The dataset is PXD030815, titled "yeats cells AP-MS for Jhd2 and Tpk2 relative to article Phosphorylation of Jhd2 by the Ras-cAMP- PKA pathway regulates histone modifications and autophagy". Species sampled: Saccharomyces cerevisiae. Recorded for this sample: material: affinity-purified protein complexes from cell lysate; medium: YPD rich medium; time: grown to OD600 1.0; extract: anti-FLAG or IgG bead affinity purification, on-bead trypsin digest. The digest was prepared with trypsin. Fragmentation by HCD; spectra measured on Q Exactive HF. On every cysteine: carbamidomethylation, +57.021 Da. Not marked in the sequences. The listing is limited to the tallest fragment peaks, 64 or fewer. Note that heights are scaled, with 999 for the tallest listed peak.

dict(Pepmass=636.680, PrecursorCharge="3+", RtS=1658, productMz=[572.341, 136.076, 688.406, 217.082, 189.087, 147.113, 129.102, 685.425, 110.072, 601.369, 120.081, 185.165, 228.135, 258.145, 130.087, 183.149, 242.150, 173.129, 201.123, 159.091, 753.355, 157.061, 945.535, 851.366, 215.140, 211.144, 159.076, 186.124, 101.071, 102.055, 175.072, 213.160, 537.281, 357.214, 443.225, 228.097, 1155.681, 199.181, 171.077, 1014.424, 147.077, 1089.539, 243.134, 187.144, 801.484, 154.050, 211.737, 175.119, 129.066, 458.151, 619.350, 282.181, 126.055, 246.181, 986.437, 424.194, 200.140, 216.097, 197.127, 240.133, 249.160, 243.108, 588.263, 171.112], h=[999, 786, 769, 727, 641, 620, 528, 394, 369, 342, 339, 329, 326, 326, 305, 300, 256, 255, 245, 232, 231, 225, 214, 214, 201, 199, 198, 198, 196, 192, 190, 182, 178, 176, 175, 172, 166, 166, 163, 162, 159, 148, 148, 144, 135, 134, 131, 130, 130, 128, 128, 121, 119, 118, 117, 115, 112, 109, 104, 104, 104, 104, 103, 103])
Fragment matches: 688.406 [y7], 217.082 [b2], 189.087 [a2], 147.113 [y1], 129.102 [y1-H2O], 110.072 [H immonium], 601.369 [y6], 258.145 [internal-LGS], 130.087 [y1-NH3], 753.355 [b7], 945.535 [y10], 101.071 [Q immonium], 102.055 [E immonium], 1155.681 [y12], 1089.539 [b11-H2O], 801.484 [y8], 246.181 [y2], 424.194 [internal-ANHT], 240.133 [internal-LGS-H2O], 243.108 [internal-GGQ]
Call: SEIANHTPLGSLSGGQLVK
Probability correct: 0.90
PTMs: none | Calculated monoisotopic mass: 1907.0112 Da | Protein match: [NU+] prion formation protein 1 (NEW1, Q08972) | Precursor neutral mass: 1907.018 Da | Order not shown by the fragments: S1-E2, I3-T7, P8-L9, G10-S11, G14-L17